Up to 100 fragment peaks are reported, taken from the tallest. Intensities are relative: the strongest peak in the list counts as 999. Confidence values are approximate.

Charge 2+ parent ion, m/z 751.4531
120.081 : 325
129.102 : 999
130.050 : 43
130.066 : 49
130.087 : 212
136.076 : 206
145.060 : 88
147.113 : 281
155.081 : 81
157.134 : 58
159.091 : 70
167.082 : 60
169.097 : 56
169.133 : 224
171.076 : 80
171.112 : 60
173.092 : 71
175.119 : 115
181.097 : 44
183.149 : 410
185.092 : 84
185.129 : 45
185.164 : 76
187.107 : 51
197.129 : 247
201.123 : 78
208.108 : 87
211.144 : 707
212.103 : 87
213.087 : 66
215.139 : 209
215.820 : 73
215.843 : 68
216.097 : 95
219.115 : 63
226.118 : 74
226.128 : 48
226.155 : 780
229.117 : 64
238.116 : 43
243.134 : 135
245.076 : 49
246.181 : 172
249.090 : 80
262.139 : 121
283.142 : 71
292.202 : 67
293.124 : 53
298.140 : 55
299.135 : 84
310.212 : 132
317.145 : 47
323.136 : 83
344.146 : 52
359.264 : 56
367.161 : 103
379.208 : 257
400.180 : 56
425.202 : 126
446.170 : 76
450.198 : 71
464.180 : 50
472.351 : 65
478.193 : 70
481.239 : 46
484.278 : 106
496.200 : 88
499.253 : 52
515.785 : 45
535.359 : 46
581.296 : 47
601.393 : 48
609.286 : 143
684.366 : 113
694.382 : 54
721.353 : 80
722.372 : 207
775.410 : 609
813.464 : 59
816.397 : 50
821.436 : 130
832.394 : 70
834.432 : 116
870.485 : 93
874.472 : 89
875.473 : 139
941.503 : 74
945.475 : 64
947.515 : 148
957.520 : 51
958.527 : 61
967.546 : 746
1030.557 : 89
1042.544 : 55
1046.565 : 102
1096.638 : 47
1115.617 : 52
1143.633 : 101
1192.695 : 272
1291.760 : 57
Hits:
- IPVPKPGPDEILVK - 99%
Chemical formula: C71H120N16O19 | Monoisotopic mass: 1500.8916 Da | Bond coverage: 10 of 13 | Neutral mass: 1500.892 Da | Termini: one end was not made by the enzyme
Peak assignments: y1-H2O 129.102, y1-NH3 130.087, y1 147.113, a2 183.149, b2 211.144, y2 246.181, b3-H2O 292.202, b3 310.212, y3 359.264, PGPD internal 367.161, y4 472.351, y9^2+ 484.278, PGPDE internal 496.200, b10^2+ 515.785, b5 535.359, y5 601.393, PGPDEI internal 609.286, y7 813.464, y8 870.485, y9 967.546, b10 1030.557, b11 1143.633, y11 1192.695, y12 1291.760

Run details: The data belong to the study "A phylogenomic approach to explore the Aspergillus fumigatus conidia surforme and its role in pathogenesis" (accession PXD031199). Proteins were subjected to digestion with trypsin. Instrument for these spectra: Q Exactive HF.